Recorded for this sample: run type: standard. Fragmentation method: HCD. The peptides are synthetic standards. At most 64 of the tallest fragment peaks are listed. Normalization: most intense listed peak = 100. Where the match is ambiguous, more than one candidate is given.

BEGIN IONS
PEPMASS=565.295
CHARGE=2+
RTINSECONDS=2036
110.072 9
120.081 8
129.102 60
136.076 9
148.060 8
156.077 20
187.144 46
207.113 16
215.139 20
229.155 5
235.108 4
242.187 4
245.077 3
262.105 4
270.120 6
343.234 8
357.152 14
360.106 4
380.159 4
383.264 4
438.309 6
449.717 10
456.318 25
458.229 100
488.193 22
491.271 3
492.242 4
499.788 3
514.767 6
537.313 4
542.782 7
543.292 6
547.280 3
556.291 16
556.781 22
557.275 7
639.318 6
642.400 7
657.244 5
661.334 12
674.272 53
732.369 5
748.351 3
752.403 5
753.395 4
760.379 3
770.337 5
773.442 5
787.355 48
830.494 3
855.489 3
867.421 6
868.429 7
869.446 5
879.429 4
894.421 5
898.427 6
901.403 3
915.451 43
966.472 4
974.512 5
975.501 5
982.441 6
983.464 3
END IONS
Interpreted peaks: 110.072 immonium H; 156.077 y(1); 187.144 a(2); 215.139 b(2); 242.187 internal-IK; 270.120 y(2); 343.234 b(3); 357.152 y(3); 438.309 b(4)-H2O; 449.717 y(7)-NH3^2+; 456.318 b(4); 458.229 y(7)^2+; 488.193 y(4); 514.767 y(8)^2+; 556.291 prec-H2O^2+; 556.781 prec-NH3^2+; 642.400 b(5); 657.244 y(5)-NH3; 674.272 y(5); 773.442 b(6); 787.355 y(6); 898.427 y(7)-NH3; 915.451 y(7); 974.512 b(8)
Best candidate: TIKLWMSNH
ID confidence: almost certain, 99%
Monoisotopic mass: 1128.5750 Da
Backbone bonds with an ion: 8 of 8
Stretches of unproven order: none